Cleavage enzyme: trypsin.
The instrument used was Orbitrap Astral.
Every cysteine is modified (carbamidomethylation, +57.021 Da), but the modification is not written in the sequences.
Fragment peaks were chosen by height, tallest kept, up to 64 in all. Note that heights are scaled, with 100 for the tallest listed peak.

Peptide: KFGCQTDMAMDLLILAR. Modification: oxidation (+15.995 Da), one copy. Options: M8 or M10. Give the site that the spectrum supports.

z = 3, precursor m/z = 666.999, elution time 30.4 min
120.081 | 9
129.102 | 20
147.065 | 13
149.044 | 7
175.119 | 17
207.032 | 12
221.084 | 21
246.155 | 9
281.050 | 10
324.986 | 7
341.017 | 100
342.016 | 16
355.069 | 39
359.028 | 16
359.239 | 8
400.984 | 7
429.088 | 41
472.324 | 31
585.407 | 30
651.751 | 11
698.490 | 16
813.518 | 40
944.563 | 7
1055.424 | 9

The modification sits at M8, so the peptide is KFGCQTDM[+15.9949]AMDLLILAR. The modification must be on M8, not on M10, to fit y8 at 944.563 and b9 at 1055.424.

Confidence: confident, 98%
Assigned peaks:
  813.518 y7
  472.324 y4
  585.407 y5
  175.119 y1
  698.490 y6
  1055.424 b9
  246.155 y2
  120.081 imm F
  359.239 y3
  944.563 y8